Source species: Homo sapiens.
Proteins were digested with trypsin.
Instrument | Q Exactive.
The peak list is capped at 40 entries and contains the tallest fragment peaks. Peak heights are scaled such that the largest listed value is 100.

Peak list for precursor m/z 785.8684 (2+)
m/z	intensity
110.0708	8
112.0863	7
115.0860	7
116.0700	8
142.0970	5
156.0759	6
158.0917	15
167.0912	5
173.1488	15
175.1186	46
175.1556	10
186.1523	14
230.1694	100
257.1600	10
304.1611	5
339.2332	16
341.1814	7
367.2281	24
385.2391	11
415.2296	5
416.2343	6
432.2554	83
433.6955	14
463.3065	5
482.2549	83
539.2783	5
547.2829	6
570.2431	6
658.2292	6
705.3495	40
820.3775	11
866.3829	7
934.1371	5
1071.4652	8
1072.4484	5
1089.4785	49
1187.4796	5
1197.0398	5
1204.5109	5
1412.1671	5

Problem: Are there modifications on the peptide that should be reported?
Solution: The answer is yes: a TMT 6/10/11-plex tag on the N-terminus, deamidation on N2 and deamidation on N5.

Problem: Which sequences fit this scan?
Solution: [+229.1629]-HN[+0.9840]GPN[+0.9840]DASDGTVR
Confidence in the match: 99%
Alternatives: none

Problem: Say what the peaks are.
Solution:
m/z 110.0708: imm(H)
m/z 112.0863: imm(R-NH3)
m/z 158.0917: y1-NH3
m/z 175.1186: y1
m/z 230.1694: whole tag
m/z 257.1600: y2-NH3
m/z 339.2332: a1
m/z 367.2281: b1
m/z 415.2296: y4-NH3
m/z 432.2554: y4
m/z 433.6955: b6++
m/z 482.2549: b2
m/z 539.2783: b3
m/z 547.2829: y5
m/z 570.2431: b9++
m/z 705.3495: y7
m/z 820.3775: y8
m/z 866.3829: b6
m/z 1071.4652: y11-H2O
m/z 1072.4484: y11-NH3
m/z 1089.4785: y11
m/z 1187.4796: y12-NH3
m/z 1204.5109: y12

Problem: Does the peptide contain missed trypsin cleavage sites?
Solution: The peptide contains none.